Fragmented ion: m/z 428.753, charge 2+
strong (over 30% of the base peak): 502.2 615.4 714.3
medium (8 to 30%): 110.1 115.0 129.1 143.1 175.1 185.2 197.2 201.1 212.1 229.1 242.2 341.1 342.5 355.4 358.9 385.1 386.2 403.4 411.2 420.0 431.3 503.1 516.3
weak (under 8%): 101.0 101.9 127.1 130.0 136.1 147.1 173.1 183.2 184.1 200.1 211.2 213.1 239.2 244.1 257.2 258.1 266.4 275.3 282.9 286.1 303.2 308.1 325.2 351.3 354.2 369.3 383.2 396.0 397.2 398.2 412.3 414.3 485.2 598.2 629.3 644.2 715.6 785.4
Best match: AAVLAQQR
Match probability: 99%
Modified residues: none
Theoretical neutral mass: 855.4926 Da
Bonds covered: 7 of 7
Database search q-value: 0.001
From protein: Protein Shroom1 (SHROOM1, Q2M3G4)
Neutral mass: 855.491 Da
Explained peaks:
| m/z | ion |
|---|---|
| 115.0 | a2 |
| 143.1 | b2 |
| 175.1 | y1 |
| 242.2 | b3 |
| 286.1 | y2-NH3 |
| 303.2 | y2 |
| 355.4 | b4 |
| 414.3 | y3-NH3 |
| 420.0 | parent-H2O++ |
| 431.3 | y3 |
| 485.2 | y4-NH3 |
| 502.2 | y4 |
| 503.1 | y4 13C |
| 615.4 | y5 |
| 714.3 | y6 |
| 785.4 | y7 |

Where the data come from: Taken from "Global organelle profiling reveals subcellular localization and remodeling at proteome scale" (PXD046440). Organisms in this study: Homo sapiens and Human coronavirus OC43. Recorded for this sample: strain: HEK293; material: cells. Digest: trypsin. Instrument and fragmentation method: Orbitrap Fusion Lumos, HCD. MS2 resolution: low (0.5 m/z tolerance).